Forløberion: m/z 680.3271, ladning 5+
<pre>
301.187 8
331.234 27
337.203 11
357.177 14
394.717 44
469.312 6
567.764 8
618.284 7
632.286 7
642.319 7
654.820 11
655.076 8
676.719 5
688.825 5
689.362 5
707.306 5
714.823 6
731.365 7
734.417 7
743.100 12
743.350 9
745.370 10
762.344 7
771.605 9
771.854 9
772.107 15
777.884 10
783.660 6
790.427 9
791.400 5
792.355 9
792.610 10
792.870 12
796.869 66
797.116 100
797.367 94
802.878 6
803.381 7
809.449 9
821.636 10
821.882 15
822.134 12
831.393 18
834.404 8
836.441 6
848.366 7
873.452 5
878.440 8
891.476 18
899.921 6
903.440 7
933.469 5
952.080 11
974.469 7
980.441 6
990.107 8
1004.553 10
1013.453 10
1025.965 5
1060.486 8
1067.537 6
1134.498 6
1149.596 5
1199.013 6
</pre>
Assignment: LVTDLTK(+42.05)VHTEC(+57.02)C(+57.02)HGDLLEC(+57.02)ADDRADLAK
Match confidence: unlikely, 35%
Alternative assignments: none close
Ion assignments: 331.234 = y3, 337.203 = y6++, 394.717 = y7++, 567.764 = y10++, 632.286 = y11++, 688.825 = y12++, 745.370 = y13++, 802.878 = y14++, 831.393 = y15++, 899.921 = y16++, 783.660 = y20+++, 791.400 = b13-H2O++, 676.719 = prec-H2O^5, 803.381 = y14++ iso1

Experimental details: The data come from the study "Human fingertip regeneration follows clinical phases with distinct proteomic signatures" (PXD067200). The sample was taken from Homo sapiens. Sample details: material: wound fluid; clinical group: fingertip amputation wound; treatment: silicone finger cap. The proteins underwent trypsin digestion. The instrument in this experiment was Q Exactive HF.